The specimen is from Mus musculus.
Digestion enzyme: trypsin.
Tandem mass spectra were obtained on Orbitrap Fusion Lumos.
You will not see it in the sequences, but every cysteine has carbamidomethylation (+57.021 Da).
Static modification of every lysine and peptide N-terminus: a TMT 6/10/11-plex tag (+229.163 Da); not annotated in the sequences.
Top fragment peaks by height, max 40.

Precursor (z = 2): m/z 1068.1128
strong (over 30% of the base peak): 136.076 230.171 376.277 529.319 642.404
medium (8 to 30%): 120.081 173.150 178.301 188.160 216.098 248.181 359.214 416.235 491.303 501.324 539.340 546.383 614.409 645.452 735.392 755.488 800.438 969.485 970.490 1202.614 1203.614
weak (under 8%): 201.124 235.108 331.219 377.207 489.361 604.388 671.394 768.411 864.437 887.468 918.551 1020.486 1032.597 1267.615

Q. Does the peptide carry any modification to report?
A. No reportable modification.

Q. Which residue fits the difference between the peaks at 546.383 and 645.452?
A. Between the peaks lies a gap of 99.069, matching valine (V), for which the residue mass is 99.068.

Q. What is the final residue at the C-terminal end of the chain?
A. The residue is lysine (K).

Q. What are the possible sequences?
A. EGLLLYNTENNVGLK [very strong, 99%]

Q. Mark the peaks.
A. immonium Y at 136.076, internal NT at 216.098, cleaved tag at 230.171, a1 at 331.219, b1 at 359.214, y1 at 376.277, b2 at 416.235, y2 at 489.361, a3 at 501.324, b3 at 529.319, y3 at 546.383, a4 at 614.409, b4 at 642.404, y4 at 645.452, b5 at 755.488, b6 at 918.551, b7 at 1032.597